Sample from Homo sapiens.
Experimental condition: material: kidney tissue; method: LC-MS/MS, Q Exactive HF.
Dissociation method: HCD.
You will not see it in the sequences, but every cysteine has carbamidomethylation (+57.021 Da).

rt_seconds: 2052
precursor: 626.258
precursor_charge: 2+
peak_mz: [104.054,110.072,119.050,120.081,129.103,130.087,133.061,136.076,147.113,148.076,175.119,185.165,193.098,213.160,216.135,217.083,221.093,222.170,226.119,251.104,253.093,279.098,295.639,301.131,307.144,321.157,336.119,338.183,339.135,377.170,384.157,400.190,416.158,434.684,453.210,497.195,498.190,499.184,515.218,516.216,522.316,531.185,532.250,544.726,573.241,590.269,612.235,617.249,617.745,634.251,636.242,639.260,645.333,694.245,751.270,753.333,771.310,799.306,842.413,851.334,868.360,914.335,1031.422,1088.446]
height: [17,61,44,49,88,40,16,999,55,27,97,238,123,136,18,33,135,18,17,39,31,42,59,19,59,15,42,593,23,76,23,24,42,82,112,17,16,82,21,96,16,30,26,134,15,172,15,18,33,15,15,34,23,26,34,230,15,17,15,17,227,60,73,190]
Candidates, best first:
1. YGYDYHN(deam)YR, very high, 99%
Explained intensity: 77%
Cleavages seen: 8 of 8
Observed mass: 1250.501 Da
Matched peaks: immonium H = 110.072; immonium Y = 136.076; y1 = 175.119; a2 = 193.098; b2 = 221.093; internal-YD-CO = 251.104; internal-HN(deam) = 253.093; internal-YD = 279.098; y4++ = 295.639; internal-YH = 301.131; y2-NH3 = 321.157; internal-GYD = 336.119; y2 = 338.183; y5++ = 377.170; b3 = 384.157; internal-DYH = 416.158; y6++ = 434.684; y3 = 453.210; b4 = 499.184; y7++ = 516.216; internal-DYHN(deam) = 531.185; y8++ = 544.726; y4-NH3 = 573.241; y4 = 590.269; precursor-H2O++ = 617.249; precursor-NH3++ = 617.745; y5 = 753.333; a6 = 771.310; b6 = 799.306; y6-NH3 = 851.334; y6 = 868.360; b7 = 914.335; y7 = 1031.422; y8 = 1088.446